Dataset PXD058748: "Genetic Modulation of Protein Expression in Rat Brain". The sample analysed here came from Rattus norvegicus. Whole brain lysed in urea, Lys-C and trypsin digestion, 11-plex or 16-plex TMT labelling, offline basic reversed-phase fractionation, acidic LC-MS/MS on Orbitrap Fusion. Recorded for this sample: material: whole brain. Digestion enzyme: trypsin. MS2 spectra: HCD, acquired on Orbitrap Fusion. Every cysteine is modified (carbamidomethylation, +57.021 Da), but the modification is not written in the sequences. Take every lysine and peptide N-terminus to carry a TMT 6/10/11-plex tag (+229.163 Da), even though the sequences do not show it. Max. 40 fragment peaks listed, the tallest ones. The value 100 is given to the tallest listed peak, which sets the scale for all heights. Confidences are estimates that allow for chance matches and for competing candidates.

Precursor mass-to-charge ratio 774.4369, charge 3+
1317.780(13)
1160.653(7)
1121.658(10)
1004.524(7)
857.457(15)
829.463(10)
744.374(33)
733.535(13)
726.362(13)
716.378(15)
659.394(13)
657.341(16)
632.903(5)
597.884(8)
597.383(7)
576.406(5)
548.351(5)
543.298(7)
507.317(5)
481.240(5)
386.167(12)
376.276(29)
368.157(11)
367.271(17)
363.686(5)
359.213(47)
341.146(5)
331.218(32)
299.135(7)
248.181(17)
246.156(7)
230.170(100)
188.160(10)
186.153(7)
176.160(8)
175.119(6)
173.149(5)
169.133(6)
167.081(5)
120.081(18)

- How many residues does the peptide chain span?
  It has 15 residues.

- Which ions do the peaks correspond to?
  376.28 → y1 +K
733.54 → y2 +K
367.27 → y2²⁺
1121.66 → y6
1317.78 → y8 +PV
659.39 → y8²⁺
359.21 → b1 +E
543.30 → b3 +PS
657.34 → b4 +N
744.37 → b5 +S
857.46 → b6 +I
1004.52 → b7 +F
726.36 → b5-H2O
331.22 → a1
716.38 → a5
829.46 → a6
299.14 → int. PSN
386.17 → int. PSNS
120.08 → imm F
230.17 → cleaved tag

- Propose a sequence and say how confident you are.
  EPSNSIFPVGSEDKK
Probability: 99%

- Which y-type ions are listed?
  y1, y2, y6 and y8.

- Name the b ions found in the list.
  b1, b3, b4, b5, b6 and b7.

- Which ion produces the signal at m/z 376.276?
  The ion at m/z 376.276 is y1, corresponding to the last residue (K), charge 1+.

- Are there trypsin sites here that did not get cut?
  Cleavage was missed after K14, for a total of 1.